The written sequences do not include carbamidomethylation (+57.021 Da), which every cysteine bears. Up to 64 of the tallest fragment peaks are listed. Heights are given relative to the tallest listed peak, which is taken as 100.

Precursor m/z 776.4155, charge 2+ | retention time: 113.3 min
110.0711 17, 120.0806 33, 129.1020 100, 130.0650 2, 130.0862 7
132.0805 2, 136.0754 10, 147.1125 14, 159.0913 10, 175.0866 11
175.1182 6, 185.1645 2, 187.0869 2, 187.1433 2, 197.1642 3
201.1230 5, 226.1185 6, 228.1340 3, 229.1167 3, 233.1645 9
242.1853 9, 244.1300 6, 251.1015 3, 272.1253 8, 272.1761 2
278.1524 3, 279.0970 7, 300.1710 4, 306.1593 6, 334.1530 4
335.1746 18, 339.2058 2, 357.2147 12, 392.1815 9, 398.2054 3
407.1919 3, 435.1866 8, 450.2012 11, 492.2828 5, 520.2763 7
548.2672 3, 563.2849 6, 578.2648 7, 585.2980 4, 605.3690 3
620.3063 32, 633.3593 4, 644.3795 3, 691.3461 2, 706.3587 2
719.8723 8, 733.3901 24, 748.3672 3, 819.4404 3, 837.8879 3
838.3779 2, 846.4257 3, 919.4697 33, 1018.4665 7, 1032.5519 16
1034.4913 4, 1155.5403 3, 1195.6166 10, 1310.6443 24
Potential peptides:
1. IKDYLWLGLDGMK | high
Molecular formula: C73H114N16O19S
Theoretical neutral mass: 1550.8167 Da
Mass error: -0.2 ppm
Matched intensity: 70%
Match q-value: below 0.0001
Measured neutral mass: 1550.816 Da
Residues the ladder does not order: none
Ion assignments:
129.1020: y1-H2O
130.0862: y1-NH3
136.0754: imm(Y)
147.1125: y1
159.0913: imm(W)
201.1230: internal LD-CO
229.1167: internal LD
242.1853: b2
244.1300: internal KD
251.1015: internal DY-CO
272.1761: internal LW-CO
278.1524: y2
279.0970: internal DY
300.1710: internal LW
335.1746: y3
339.2058: b3-H2O
357.2147: b3
392.1815: internal DYL
407.1919: internal KDY
450.2012: y4
492.2828: a4
520.2763: b4
563.2849: y5
605.3690: a5
620.3063: y6
633.3593: b5
719.8723: y12^2+
733.3901: y7
819.4404: b6
919.4697: y8
1032.5519: y9
1195.6166: y10
1310.6443: y11

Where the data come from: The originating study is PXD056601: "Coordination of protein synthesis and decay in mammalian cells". The sample analysed here came from Mus musculus. The study asks how changes in global protein synthesis rates alter protein degradation and dilution rates in mammalian cells. It combines live-cell imaging and modelling with label-free proteomics of mouse fibroblasts (NIH/3T3) and mouse embryonic stem cells (CGR8) treated with cycloheximide or DMSO vehicle. Proteins were proteolysed with trypsin. Data were collected with HCD fragmentation on Orbitrap Exploris 480.